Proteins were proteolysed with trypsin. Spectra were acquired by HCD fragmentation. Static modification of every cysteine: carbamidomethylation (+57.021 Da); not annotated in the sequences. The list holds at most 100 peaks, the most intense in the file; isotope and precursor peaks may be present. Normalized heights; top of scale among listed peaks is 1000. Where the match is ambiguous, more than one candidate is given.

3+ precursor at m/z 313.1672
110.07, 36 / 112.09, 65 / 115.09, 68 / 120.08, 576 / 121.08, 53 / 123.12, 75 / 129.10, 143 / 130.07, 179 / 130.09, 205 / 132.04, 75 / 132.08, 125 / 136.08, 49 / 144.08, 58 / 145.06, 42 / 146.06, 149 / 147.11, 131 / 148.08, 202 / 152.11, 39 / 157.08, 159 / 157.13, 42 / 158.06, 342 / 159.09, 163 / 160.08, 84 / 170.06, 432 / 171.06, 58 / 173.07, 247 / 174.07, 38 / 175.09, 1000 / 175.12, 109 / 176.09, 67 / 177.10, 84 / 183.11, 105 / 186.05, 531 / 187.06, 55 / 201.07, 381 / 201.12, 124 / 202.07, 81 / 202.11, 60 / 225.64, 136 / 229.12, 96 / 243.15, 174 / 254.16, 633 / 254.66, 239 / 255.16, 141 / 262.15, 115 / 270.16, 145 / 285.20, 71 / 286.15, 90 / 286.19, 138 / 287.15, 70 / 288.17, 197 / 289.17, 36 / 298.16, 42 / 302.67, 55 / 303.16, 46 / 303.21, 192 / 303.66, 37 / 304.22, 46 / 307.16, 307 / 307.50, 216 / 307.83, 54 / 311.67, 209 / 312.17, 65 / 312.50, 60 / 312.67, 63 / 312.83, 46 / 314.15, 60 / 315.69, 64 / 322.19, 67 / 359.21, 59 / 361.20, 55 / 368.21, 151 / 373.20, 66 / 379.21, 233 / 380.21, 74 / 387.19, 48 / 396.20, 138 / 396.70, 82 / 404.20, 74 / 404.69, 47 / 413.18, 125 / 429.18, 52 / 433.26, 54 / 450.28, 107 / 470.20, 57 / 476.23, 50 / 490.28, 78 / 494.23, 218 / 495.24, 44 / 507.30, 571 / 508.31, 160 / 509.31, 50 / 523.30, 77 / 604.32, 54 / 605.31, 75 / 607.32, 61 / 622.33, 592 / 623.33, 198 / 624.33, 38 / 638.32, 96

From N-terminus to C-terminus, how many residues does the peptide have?
7 amino acid residues.

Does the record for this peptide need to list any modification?
Yes. To be listed: oxidation on W1.

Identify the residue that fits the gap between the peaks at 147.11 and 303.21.
Measured gap 156.10 versus residue mass 156.10: a match to arginine (R).

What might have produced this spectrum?
W(+15.99)LDGFRK
Confidence: 90%

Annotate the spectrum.
y1+ +K 147.11, y2+ +R 303.21, y2++ 152.11, y3+ +F 450.28, y3++ 225.64, y4+ +G 507.30, y4++ 254.16, y5+ +D 622.33, y6++ +L 368.21, b6++ 396.20, y1-H2O+ 129.10, y1-NH3+ 130.09, y2-H2O+ 285.20, y2-NH3+ 286.19, y3-NH3+ 433.26, y4-NH3+ 490.28, y5-H2O+ 604.32, y5-NH3+ 605.31, y5-H2O++ 302.67, y5-NH3++ 303.16, y6-H2O++ 359.21, b2-H2O+ 298.16, b3-H2O+ 413.18, b4-H2O+ 470.20, b6-H2O++ 387.19, a1+ 175.09, a2+ 288.17, precursor-H2O+++ 307.16, internal-LD-CO 201.12, internal-LD 229.12, internal-GFR 361.20, internal-DGFR 476.23, Imm-R-NH3 112.09, Imm-F 120.08, Imm-W 159.09, Imm-F isotope 121.08, a1+ isotope 176.09, y4++ isotope 254.66, y4++ 2nd isotope 255.16, a2+ isotope 289.17, y5-NH3++ isotope 303.66, y2+ isotope 304.22, precursor-H2O+++ isotope 307.50, precursor-H2O+++ 2nd isotope 307.83, b6++ isotope 396.70, y4+ isotope 508.31, y4+ 2nd isotope 509.31, y5+ isotope 623.33, y5+ 2nd isotope 624.33